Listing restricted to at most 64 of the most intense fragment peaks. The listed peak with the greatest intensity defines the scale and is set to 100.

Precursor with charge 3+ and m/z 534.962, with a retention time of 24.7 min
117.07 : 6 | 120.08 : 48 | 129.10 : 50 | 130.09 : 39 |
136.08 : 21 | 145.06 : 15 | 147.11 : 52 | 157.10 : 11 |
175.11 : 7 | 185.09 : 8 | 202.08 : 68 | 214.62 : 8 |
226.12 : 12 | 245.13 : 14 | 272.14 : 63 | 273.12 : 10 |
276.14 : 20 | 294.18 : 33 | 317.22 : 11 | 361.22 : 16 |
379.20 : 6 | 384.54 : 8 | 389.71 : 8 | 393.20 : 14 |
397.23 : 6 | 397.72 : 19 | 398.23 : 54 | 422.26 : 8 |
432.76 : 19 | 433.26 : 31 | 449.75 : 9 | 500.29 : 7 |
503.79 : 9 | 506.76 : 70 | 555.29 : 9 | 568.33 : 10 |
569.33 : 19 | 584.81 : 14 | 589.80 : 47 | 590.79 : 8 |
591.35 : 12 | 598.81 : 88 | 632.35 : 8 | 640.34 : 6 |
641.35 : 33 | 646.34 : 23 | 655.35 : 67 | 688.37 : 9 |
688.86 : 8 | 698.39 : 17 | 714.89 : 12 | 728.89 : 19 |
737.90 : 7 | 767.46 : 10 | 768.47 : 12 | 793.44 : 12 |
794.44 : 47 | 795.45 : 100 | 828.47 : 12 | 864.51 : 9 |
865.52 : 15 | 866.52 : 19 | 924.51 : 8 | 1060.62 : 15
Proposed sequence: RRDDIELNPSLFK
Confidence in the match: secure, 99%
Modified residues: none; Chemical formula: C70H115N21O22; Calculated mass: 1601.8526 Da; Share of listed intensity explained: 48%; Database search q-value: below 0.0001
What each peak is:
117.07 : 6 n/a | 120.08 : 48 Imm-F | 129.10 : 50 y(1)-H2O | 130.09 : 39 y(1)-NH3 |
136.08 : 21 n/a | 145.06 : 15 n/a | 147.11 : 52 y(1) | 157.10 : 11 int(PS-CO) |
175.11 : 7 n/a | 185.09 : 8 int(PS) | 202.08 : 68 n/a | 214.62 : 8 b(3)++ |
226.12 : 12 n/a | 245.13 : 14 n/a | 272.14 : 63 b(4)++ | 273.12 : 10 n/a |
276.14 : 20 n/a | 294.18 : 33 y(2) | 317.22 : 11 n/a | 361.22 : 16 n/a |
379.20 : 6 n/a | 384.54 : 8 n/a | 389.71 : 8 n/a | 393.20 : 14 b(6)++ |
397.23 : 6 n/a | 397.72 : 19 n/a | 398.23 : 54 n/a | 422.26 : 8 n/a |
432.76 : 19 n/a | 433.26 : 31 n/a | 449.75 : 9 b(7)++ | 500.29 : 7 n/a |
503.79 : 9 n/a | 506.76 : 70 b(8)++ | 555.29 : 9 b(9)++ | 568.33 : 10 n/a |
569.33 : 19 n/a | 584.81 : 14 n/a | 589.80 : 47 b(10)-H2O++ | 590.79 : 8 n/a |
591.35 : 12 y(5) | 598.81 : 88 b(10)++ | 632.35 : 8 n/a | 640.34 : 6 n/a |
641.35 : 33 n/a | 646.34 : 23 b(11)-H2O++ | 655.35 : 67 b(11)++ | 688.37 : 9 y(6)-NH3 |
688.86 : 8 n/a | 698.39 : 17 n/a | 714.89 : 12 y(12)-H2O++ | 728.89 : 19 b(12)++ |
737.90 : 7 n/a | 767.46 : 10 n/a | 768.47 : 12 n/a | 793.44 : 12 n/a |
794.44 : 47 n/a | 795.45 : 100 n/a | 828.47 : 12 n/a | 864.51 : 9 n/a |
865.52 : 15 n/a | 866.52 : 19 n/a | 924.51 : 8 n/a | 1060.62 : 15 y(9)

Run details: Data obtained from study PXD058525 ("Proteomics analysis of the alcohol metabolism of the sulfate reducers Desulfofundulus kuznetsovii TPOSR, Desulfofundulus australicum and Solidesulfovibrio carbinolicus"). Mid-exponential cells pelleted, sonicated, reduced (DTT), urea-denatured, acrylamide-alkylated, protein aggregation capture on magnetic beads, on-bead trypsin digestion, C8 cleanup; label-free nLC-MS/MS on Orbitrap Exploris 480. Conditions of this sample: material: cells; genotype: wild type; treatment: electron donor: ethanol; dose: 20 mM; medium: sulfate basal medium with cobalt and vitamin B12; time: mid-exponential phase. Digestion protease: trypsin. The instrument in this experiment was Orbitrap Exploris 480; ions were fragmented by HCD.